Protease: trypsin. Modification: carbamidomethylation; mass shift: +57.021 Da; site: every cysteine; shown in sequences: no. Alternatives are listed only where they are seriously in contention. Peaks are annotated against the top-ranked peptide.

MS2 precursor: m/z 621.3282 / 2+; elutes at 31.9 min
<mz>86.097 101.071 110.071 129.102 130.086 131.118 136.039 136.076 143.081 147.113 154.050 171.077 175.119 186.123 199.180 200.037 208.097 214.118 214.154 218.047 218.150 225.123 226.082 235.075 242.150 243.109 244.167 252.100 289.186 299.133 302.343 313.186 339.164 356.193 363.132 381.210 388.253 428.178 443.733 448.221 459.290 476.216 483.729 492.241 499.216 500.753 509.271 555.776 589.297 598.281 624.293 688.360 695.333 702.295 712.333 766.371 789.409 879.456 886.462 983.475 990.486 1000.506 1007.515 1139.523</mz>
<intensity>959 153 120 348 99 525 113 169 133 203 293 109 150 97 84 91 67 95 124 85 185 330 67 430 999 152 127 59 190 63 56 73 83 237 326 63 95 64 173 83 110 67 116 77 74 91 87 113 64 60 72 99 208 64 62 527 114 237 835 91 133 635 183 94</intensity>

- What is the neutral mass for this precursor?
  The expression (m/z − 1.00728) × 2 evaluates to 1240.642 Da.

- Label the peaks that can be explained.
  * 86.097 = imm L/I
* 101.071 = imm Q
* 129.102 = y(1)-18
* 130.086 = y(1)-17
* 143.081 = AA internal
* 147.113 = y(1)
* 214.154 = a(2)
* 218.150 = y(2)
* 225.123 = b(2)-17
* 242.150 = b(2)
* 243.109 = QN internal
* 289.186 = y(3)
* 313.186 = AVAA internal
* 339.164 = b(3)-17
* 356.193 = b(3)
* 388.253 = y(4)
* 428.178 = PTND internal
* 443.733 = y(9)(2+)
* 459.290 = y(5)
* 492.241 = y(10)-17(2+)
* 499.216 = PTNDA internal
* 500.753 = y(10)(2+)
* 555.776 = y(11)-18(2+)
* 598.281 = PTNDAV internal
* 688.360 = y(7)
* 789.409 = y(8)
* 886.462 = y(9)
* 983.475 = y(10)-17
* 1000.506 = y(10)

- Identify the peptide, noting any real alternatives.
  LQNPTNDAVAAK
Match confidence: 0.99
Other possibilities: n/a
Probably co-isolated: SM[+15.9949]QIAADQYAK (2+), giving b(2) 235.075, b(3) 363.132, y(3) 381.210, b(4) 476.216, y(4) 509.271, y(5) 624.293, y(6) 695.333, y(7) 766.371, y(8) 879.456, y(9) 1007.515